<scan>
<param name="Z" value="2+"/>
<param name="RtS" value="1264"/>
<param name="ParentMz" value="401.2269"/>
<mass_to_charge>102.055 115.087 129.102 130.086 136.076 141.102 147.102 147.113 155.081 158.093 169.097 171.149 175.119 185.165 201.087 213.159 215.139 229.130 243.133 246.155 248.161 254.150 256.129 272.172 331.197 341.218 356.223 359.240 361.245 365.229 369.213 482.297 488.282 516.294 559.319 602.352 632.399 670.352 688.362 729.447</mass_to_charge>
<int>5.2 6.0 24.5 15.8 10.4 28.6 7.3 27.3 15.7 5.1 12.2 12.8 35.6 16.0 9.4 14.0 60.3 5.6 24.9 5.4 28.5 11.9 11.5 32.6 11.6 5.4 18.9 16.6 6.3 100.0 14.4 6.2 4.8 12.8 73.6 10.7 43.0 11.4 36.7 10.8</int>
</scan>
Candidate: IEAELAR
Certainty: 0.99
Alternative assignments: n/a
Modifications: none; Calculated monoisotopic mass: 800.4392 Da; Mass error: +0.0 ppm; Share of listed intensity explained: 35%; Cleavages seen: 6 of 6; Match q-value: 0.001
Explained peaks:
102.055	Imm-E
158.093	y1-NH3
175.119	y1
215.139	a2
229.130	y2-NH3
243.133	b2
246.155	y2
359.240	y3
488.282	y4
559.319	y5
670.352	y6-H2O
688.362	y6

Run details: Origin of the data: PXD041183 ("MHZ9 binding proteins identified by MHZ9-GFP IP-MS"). organism=Oryza sativa. Sample details: material: etiolated seedlings; treatment: ethylene; dose: 10 μL/L; time: 8 h ethylene, 2-day-old seedlings; extract: GFP-Trap immunoprecipitation. Digest: trypsin. Mass spectrometer: Q Exactive.